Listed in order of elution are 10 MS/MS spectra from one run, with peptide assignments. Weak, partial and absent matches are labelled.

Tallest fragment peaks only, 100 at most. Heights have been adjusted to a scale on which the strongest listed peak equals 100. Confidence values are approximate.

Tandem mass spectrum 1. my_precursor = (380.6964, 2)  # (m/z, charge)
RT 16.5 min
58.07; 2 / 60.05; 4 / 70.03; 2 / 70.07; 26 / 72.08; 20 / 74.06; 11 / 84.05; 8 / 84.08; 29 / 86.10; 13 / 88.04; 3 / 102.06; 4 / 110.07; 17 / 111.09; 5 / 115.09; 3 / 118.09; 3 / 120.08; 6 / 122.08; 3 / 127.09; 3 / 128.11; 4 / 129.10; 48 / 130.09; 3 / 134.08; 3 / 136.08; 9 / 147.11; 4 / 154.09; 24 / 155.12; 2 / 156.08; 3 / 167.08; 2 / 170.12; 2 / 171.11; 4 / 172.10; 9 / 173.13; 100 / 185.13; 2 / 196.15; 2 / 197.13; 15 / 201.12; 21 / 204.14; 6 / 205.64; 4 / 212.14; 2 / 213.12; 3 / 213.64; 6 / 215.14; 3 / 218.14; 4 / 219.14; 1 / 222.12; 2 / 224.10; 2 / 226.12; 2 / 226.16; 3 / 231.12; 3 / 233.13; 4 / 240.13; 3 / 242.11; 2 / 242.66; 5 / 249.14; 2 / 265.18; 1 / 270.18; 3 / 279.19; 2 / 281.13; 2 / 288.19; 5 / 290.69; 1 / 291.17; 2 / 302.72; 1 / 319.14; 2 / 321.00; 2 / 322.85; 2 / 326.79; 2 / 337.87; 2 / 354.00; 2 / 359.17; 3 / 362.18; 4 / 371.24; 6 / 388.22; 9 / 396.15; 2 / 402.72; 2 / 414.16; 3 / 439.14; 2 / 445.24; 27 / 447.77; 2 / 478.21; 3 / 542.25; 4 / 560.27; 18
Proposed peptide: TVDGPSGK
Estimated confidence: 98%
Modified residues: none
Calculated mass: 759.3763 Da
Cleavages seen: 6 of 7
Observed mass: 759.378 Da
Assignments: a2 (173.13) | y1-H2O (129.10) | imm. K-NH3 (84.08) | y5 (445.24) | imm. P (70.07) | b2 (201.12) | imm. V (72.08) | y6 (560.27) | a1 (74.06) | y4 (388.22) | y2 (204.14) | y1 (147.11) | imm. S (60.05) | y6-H2O (542.25) | y1-NH3 (130.09) | imm. D (88.04) | internal GPS-H2O (224.10) | y3 (291.17) | internal GPS (242.11)

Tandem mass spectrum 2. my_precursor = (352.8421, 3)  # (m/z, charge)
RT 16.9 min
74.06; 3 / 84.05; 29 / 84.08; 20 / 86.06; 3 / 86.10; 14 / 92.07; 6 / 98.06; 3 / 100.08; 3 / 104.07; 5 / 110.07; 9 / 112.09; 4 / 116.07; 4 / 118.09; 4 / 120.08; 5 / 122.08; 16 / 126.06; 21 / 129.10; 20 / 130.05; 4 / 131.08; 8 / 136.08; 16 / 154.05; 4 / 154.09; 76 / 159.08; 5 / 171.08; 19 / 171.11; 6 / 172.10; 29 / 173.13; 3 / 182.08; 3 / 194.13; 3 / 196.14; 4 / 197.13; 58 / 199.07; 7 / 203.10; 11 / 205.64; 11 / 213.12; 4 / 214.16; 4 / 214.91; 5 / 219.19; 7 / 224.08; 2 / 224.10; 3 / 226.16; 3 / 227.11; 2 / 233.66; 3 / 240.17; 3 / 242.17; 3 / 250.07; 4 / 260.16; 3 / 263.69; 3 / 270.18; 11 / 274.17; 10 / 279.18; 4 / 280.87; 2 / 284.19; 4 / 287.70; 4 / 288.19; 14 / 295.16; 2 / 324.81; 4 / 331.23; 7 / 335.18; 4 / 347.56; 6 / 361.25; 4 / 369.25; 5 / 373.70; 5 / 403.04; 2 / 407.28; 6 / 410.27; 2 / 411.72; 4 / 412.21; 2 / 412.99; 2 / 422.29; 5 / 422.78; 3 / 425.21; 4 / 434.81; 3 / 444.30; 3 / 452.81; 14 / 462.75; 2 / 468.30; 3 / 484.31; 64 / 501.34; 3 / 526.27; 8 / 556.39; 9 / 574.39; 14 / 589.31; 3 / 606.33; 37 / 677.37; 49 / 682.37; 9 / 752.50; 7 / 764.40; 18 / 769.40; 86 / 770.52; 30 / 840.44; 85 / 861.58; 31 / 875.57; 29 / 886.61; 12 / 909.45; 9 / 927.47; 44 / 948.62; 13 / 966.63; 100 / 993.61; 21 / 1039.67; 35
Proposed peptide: ESASRTSRY
Estimated confidence: 95%
Modified residues: none
Calculated mass: 1055.4996 Da
Cleavages seen: 7 of 8
Observed mass: 1055.504 Da
Assignments: y6 (769.40) | y7 (840.44) | y8 (927.47) | imm. E-H2O (84.05) | imm. Y (136.08) | y5 (682.37) | y8-H2O (909.45) | y4 (526.27) | b2-H2O (199.07) | y7-H2O²⁺ (411.72) | y3 (425.21) | imm. R-NH3 (112.09) | y1 (182.08) | imm. T (74.06) | y7-NH3²⁺ (412.21)

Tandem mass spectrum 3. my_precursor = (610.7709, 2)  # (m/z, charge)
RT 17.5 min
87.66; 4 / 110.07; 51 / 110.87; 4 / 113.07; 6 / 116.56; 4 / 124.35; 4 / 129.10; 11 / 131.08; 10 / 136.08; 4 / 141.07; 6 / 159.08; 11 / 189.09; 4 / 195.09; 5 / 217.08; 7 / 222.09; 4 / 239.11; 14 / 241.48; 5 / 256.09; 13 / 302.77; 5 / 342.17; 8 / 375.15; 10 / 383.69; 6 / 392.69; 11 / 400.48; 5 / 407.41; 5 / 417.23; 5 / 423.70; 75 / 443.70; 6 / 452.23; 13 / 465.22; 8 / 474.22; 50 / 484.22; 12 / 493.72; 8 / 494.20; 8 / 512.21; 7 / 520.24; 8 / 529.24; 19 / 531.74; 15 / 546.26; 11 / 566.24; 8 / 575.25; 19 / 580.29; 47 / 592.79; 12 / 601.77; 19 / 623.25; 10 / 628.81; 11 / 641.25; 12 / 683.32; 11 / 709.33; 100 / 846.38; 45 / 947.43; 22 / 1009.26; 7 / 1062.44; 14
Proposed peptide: no peptide assigned
Observed mass: 1219.527 Da

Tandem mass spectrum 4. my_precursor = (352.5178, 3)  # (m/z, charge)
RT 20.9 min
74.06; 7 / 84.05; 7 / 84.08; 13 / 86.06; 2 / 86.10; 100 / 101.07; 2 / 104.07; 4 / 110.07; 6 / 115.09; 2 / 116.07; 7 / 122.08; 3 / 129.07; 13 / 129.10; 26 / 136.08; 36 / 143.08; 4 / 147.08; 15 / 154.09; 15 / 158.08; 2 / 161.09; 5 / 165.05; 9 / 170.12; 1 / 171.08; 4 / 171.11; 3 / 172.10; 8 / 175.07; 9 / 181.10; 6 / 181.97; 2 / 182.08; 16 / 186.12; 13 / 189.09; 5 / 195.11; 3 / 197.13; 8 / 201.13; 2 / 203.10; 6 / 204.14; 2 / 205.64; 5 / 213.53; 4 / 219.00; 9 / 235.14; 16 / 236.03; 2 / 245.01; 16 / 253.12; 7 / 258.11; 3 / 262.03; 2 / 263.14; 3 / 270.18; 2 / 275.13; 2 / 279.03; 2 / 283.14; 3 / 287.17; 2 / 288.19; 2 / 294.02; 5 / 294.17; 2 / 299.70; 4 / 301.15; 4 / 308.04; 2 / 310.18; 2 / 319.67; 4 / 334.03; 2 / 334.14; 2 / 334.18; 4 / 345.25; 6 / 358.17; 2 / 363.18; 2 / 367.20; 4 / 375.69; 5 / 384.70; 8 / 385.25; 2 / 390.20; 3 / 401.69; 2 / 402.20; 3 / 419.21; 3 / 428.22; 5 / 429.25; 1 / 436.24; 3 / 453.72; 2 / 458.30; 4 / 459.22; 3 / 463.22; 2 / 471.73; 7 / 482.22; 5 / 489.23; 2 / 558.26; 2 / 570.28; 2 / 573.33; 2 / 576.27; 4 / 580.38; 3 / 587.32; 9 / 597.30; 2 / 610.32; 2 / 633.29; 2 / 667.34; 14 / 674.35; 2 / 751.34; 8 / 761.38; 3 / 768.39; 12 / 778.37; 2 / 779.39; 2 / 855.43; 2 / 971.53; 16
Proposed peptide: ISSTGKDGKY
Estimated confidence: 99%
Modified residues: none
Calculated mass: 1054.5295 Da
Cleavages seen: 9 of 9
Observed mass: 1054.532 Da
Assignments: imm. L/I (86.10) | imm. Y (136.08) | y1 (182.08) | y2-NH3²⁺ (147.08) | y6 (667.34) | imm. K-NH3 (84.08) | y7 (768.39) | y7²⁺ (384.70) | imm. T (74.06) | y9²⁺ (471.73) | y4 (482.22) | y7-H2O²⁺ (375.69) | y8²⁺ (428.22) | y3 (367.20) | internal GKD (301.15) | internal TGKD (402.20) | y8-H2O²⁺ (419.21) | y9-NH3²⁺ (463.22) | y5 (610.32) | internal GKDG (358.17) | b2 (201.13) | y8 (855.43) | internal TGK (287.17) | y2 (310.18) | internal KDGK (429.25)

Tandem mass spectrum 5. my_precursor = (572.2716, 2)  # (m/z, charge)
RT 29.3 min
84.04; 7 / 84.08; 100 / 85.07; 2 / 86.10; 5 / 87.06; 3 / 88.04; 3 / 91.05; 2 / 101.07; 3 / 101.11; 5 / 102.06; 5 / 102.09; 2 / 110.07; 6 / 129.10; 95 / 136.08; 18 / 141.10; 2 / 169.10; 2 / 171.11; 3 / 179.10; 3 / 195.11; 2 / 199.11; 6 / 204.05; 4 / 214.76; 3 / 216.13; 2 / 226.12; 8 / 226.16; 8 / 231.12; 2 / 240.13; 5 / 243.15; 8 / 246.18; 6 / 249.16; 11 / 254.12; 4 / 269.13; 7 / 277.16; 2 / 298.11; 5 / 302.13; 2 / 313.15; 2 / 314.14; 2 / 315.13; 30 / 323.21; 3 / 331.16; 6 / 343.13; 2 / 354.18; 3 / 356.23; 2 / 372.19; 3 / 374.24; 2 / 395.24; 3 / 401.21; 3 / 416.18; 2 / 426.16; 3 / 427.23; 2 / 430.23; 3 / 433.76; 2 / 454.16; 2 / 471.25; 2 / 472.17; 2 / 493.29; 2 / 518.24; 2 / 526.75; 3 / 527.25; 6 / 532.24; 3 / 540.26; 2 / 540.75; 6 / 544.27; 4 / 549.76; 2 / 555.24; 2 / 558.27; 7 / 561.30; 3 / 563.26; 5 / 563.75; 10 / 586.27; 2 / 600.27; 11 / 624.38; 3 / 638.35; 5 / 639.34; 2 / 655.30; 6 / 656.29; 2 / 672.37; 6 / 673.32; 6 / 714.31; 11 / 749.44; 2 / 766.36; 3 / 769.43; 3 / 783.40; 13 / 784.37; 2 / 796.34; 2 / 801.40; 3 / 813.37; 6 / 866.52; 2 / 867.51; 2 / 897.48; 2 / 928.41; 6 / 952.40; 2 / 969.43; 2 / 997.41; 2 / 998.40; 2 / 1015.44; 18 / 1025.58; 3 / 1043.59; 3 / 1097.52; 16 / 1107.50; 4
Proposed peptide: no peptide assigned
Observed mass: 1142.529 Da

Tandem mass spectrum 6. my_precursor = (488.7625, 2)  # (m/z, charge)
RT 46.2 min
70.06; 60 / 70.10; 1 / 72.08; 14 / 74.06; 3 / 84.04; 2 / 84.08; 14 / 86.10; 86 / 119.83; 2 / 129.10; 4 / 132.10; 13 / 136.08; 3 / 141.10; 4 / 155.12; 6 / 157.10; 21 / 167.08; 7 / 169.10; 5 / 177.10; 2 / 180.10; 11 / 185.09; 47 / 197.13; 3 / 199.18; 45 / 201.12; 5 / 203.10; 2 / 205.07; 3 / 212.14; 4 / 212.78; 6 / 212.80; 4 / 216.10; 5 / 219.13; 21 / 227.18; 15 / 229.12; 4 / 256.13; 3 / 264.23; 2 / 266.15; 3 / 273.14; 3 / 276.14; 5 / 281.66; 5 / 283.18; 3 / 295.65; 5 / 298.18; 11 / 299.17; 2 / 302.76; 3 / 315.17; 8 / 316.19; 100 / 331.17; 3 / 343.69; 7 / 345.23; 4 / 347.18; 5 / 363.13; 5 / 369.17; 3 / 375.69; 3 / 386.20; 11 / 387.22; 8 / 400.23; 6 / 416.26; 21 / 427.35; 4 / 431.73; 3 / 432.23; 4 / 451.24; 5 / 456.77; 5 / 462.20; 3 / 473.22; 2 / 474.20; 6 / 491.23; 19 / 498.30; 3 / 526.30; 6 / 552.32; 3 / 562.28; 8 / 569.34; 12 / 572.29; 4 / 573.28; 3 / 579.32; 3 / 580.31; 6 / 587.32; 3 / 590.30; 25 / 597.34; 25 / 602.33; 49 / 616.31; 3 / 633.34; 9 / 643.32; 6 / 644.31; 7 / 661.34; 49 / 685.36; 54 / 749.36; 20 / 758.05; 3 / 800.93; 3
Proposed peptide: KM(ox)SQVAPSL
Estimated confidence: 98%
Modified residues: oxidation on M2
Calculated mass: 975.5059 Da
Cleavages seen: 6 of 8
Observed mass: 975.510 Da
Assignments: y3 (316.19) | imm. L/I (86.10) | b6 (661.34) | internal PS (185.09) | b5 (590.30) | b6-CH4SO (597.34) | internal PS-CO (157.10) | y2 (219.13) | b4 (491.23) | imm. V (72.08) | imm. K-NH3 (84.08) | y1 (132.10) | internal SQVA (386.20) | y3-H2O (298.18) | a6 (633.34) | internal SQV (315.17) | y4 (387.22) | internal PS-H2O (167.08) | b6-NH3 (644.31) | b6-H2O (643.32) | b5-CH4SO (526.30) | b4-NH3 (474.20) | internal SQ (216.10) | internal M(ox)SQ (363.13) | b2 (276.14) | b5²⁺ (295.65) | y2-H2O (201.12) | internal AP (169.10) | b2-CH4SO (212.14) | internal AP-CO (141.10) | b5-H2O (572.29) | internal M(ox)SQV (462.20) | internal APS (256.13) | b5-NH3 (573.28) | b6²⁺ (331.17) | b4-H2O (473.22) | b3-CH4SO (299.17) | imm. Q-NH3 (84.04)
Likely also present: LLM(ox)GEARAV (2+, m/z 488.27): b2 (227.18) | y3 (345.23) | y4 (416.26) | y6 (602.33) | y7 (749.36)

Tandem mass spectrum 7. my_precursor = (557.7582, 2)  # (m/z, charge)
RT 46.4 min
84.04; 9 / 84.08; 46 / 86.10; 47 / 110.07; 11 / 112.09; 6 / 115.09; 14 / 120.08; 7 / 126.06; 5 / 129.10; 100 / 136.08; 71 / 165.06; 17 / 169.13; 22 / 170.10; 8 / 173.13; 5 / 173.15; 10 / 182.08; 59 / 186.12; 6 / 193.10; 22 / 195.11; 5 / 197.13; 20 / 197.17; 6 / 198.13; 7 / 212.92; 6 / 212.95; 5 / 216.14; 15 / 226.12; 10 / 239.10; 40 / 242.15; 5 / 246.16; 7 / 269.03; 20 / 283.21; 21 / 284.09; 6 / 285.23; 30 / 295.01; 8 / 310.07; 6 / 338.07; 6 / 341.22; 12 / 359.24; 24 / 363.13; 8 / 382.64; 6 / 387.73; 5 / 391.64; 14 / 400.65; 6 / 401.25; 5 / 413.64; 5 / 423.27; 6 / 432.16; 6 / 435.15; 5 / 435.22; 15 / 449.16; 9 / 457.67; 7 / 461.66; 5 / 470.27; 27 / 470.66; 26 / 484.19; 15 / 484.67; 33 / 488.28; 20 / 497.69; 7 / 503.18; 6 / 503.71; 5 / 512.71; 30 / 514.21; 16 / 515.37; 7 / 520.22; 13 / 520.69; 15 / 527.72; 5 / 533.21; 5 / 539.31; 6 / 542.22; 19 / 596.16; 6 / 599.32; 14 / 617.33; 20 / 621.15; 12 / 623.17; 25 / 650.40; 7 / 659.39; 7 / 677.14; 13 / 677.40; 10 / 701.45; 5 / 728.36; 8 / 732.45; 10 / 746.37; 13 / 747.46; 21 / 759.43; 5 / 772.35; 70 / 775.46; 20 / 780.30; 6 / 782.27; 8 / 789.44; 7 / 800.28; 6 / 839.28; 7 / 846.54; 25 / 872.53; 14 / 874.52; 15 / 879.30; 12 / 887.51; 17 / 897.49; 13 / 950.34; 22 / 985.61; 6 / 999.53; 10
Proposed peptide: unidentified
Observed mass: 1113.502 Da

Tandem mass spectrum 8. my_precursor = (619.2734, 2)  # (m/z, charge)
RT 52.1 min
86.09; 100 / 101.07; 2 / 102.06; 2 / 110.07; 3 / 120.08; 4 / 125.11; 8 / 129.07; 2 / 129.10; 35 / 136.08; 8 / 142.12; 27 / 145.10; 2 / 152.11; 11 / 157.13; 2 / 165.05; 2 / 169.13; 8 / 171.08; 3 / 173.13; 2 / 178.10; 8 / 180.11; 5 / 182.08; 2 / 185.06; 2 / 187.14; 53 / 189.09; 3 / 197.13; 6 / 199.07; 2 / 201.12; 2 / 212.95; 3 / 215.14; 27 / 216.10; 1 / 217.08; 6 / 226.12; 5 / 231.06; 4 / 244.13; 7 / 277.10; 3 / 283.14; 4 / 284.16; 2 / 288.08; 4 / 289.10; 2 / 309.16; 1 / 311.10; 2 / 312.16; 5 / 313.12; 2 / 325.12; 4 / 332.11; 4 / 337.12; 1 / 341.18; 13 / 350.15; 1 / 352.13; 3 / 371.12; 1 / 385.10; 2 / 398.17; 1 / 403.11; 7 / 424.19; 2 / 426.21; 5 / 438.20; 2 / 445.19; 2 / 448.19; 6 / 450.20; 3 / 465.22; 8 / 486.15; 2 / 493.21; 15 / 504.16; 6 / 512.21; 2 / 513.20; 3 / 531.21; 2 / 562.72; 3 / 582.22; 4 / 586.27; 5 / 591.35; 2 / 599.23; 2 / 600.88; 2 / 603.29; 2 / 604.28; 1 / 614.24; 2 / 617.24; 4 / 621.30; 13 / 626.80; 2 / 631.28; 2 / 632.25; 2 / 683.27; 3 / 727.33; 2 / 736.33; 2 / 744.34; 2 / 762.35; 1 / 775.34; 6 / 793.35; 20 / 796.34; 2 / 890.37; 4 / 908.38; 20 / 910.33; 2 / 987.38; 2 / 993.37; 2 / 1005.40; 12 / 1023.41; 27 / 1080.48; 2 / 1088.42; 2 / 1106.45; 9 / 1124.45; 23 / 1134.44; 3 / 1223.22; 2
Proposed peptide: unknown
Observed mass: 1236.532 Da

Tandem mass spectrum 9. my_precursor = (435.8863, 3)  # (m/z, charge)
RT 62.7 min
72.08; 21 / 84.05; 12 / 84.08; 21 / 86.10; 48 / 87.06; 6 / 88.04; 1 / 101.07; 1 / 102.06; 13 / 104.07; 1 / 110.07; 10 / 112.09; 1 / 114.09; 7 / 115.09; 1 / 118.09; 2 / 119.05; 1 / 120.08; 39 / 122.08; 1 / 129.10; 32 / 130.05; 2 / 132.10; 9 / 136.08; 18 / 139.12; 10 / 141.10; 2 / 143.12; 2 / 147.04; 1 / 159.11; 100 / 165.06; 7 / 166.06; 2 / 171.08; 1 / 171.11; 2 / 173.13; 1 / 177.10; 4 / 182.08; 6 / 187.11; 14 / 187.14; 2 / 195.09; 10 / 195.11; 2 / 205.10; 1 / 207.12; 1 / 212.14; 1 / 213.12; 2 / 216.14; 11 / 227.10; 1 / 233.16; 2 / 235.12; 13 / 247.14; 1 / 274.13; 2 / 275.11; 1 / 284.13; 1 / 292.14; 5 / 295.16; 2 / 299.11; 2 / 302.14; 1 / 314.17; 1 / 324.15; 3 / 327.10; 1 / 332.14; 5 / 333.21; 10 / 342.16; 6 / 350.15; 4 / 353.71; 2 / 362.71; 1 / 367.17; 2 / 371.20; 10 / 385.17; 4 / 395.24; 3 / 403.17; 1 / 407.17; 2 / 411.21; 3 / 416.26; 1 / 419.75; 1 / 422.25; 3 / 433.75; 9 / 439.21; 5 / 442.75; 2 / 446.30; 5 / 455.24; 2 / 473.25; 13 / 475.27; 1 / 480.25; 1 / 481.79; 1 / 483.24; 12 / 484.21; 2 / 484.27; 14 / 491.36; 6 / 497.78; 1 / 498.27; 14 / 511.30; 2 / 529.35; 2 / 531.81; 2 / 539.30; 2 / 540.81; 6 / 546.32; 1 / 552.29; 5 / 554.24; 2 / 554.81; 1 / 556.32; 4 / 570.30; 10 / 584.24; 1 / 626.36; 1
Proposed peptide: unidentified
Observed mass: 1304.637 Da

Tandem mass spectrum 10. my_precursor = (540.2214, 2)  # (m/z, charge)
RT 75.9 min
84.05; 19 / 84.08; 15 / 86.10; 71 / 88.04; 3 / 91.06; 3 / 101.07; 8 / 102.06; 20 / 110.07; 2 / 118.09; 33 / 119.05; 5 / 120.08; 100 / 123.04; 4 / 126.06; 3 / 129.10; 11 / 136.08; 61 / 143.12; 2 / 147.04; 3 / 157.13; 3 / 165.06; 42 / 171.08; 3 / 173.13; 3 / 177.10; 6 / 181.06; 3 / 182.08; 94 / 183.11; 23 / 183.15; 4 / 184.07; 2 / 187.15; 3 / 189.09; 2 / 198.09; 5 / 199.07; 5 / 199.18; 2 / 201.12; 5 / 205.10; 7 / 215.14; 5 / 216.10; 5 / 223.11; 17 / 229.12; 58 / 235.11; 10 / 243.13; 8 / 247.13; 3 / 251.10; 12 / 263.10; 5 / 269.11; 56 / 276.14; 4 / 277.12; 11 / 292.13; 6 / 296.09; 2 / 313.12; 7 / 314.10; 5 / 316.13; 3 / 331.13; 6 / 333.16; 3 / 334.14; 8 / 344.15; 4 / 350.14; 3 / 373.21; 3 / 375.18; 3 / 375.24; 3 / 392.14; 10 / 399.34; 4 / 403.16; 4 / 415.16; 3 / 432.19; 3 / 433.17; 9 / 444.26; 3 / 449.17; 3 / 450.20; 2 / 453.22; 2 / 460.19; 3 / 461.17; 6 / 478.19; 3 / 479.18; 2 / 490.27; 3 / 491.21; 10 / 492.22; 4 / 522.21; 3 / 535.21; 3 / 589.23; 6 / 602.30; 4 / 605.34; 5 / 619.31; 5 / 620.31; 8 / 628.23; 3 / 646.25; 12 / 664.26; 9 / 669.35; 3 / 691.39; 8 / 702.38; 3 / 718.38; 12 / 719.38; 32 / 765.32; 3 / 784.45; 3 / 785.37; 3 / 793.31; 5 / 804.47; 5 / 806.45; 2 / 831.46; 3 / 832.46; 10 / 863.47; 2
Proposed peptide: QSDFEGFSY
Estimated confidence: 95%
Modified residues: none
Calculated mass: 1078.4244 Da
Cleavages seen: 6 of 8
Observed mass: 1078.428 Da
Assignments: imm. F (120.08) | y1 (182.08) | imm. Y (136.08) | y2 (269.11) | imm. E (102.06) | imm. E-H2O (84.05) | y2-H2O (251.10) | b6-H2O (646.25) | internal DFE (392.14) | b6 (664.26) | internal FEG (334.14) | a1 (101.07) | b3-H2O (313.12) | b5-H2O (589.23) | b3 (331.13) | b4-NH3 (461.17) | internal GFS (292.13) | b2 (216.10) | b3-NH3 (314.10) | b7-H2O (793.31) | b2-H2O (198.09) | b2-NH3 (199.07) | b4-H2O (460.19) | b4 (478.19) | imm. D (88.04) | internal SDF (350.14) | internal FEG-H2O (316.13) | internal DFEG (449.17) | internal SDFE (479.18)

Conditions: Material from Homo sapiens was analysed. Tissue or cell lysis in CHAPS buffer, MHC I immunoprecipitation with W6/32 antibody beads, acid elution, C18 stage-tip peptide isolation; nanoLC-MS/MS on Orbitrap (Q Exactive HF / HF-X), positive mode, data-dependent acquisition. Experimental condition: extract: MHC class I immunoprecipitated peptides. Take into account that no protease digestion was applied to these peptides.